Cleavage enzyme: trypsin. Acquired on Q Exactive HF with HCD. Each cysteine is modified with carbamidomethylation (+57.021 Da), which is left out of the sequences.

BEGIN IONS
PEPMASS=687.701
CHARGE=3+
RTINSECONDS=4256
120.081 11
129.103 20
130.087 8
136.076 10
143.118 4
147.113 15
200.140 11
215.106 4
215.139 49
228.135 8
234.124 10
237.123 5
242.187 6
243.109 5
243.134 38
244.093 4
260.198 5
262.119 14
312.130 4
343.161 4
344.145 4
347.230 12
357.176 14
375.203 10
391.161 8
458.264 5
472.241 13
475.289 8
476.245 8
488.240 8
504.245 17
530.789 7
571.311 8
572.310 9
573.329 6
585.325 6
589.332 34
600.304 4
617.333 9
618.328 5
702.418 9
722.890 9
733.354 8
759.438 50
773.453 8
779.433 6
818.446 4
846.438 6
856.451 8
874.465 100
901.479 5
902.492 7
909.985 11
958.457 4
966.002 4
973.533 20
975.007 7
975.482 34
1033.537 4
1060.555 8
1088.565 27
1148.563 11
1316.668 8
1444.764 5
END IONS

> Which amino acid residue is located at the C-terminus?
Lysine (K).

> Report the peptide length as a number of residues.
18 residues long.

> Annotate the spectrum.
120.081 immonium F | 129.103 y1-H2O | 130.087 y1-NH3 | 147.113 y1 | 200.140 int LN-CO | 215.139 a2 | 228.135 int LN | 234.124 int NF-CO | 242.187 y2-H2O | 243.109 int NQ | 243.134 b2 | 244.093 int EN | 260.198 y2 | 262.119 int NF | 344.145 int DDL | 347.230 y3 | 357.176 b3 | 375.203 int NFI | 391.161 int ENF | 458.264 y4-NH3 | 472.241 int IKDD | 475.289 y4 | 488.240 b8 2+ | 504.245 b4 | 572.310 y5-NH3 | 589.332 y5 | 600.304 b5-NH3 | 617.333 b5 | 702.418 y6 | 722.890 y13 2+ | 759.438 y7 | 779.433 y14 2+ | 856.451 y8-H2O | 874.465 y8 | 901.479 y16-NH3 2+ | 909.985 y16 2+ | 958.457 b8-NH3 | 966.002 y17-NH3 2+ | 973.533 y9 | 975.482 b8 | 1088.565 b9 | 1316.668 y12 | 1444.764 y13

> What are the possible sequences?
IENFIKDDLVDGLNQSIK
Confidence in the match: 99%

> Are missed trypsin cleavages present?
1 skipped, after K6.